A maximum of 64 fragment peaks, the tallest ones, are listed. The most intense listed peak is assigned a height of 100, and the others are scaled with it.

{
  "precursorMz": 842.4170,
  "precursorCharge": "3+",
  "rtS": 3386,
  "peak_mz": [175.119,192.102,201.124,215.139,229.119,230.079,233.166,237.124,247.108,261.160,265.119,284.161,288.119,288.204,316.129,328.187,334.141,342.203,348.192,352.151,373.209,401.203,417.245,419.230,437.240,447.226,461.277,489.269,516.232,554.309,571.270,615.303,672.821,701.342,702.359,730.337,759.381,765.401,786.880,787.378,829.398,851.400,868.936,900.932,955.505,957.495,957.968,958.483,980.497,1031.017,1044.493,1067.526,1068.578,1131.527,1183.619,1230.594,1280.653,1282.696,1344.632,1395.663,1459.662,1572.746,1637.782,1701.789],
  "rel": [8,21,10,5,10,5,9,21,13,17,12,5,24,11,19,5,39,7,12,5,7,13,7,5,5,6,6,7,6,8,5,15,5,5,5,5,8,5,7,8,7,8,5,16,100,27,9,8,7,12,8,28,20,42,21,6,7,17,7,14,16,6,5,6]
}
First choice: YTSIFIVEIDNVSSQQM(+15.99)HEIR 99%
Formula: C110H173N29O37S
Calculated monoisotopic mass: 2524.2268 Da
Intensity explained: 49%
Backbone bonds with an ion: 17 of 20
Neutral mass: 2524.229 Da
Order not shown by the fragments: Y1-T2, F5-I6, S14-Q15
What each peak is: {"175.12": "y1+", "288.20": "y2+", "417.25": "y3+", "554.31": "y4+", "701.34": "y5+", "829.40": "y6+", "1044.49": "y8+", "1131.53": "y9+", "1230.59": "y10+", "1344.63": "y11+", "672.82": "y11++", "1459.66": "y12+", "730.34": "y12++", "1572.75": "y13+", "786.88": "y13++", "1701.79": "y14+", "851.40": "y14++", "900.93": "y15++", "1031.02": "y17++", "265.12": "b2+", "352.15": "b3+", "765.40": "y6-CH4SO+", "980.50": "y8-CH4SO+", "1067.53": "y9-CH4SO+", "1395.66": "y12-CH4SO+", "1637.78": "y14-CH4SO+", "868.94": "y15-CH4SO++", "247.11": "b2-H2O+", "334.14": "b3-H2O+", "447.23": "b4-H2O+", "237.12": "a2+", "342.20": "internal IVE", "348.19": "internal SIF", "461.28": "internal SIFI", "489.27": "internal FIVE", "787.38": "y13++ isotope"}
Apparently also in the isolation window: TGEIVDIPVGPEMLGR (2+), giving b3+ 288.12, b4+ 401.20, b6+ 615.30, y6+ 702.36, y7+ 759.38, y9+ 955.51, y11+ 1183.62

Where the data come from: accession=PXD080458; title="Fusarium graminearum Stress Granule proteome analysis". The sample analysed here came from Fusarium graminearum. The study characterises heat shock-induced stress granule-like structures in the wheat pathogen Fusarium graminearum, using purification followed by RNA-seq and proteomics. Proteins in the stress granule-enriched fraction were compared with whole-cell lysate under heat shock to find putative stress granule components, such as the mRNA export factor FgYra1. Sample conditions: extract: stress granule-enriched fraction. Proteins were digested with trypsin. Measured on Q Exactive.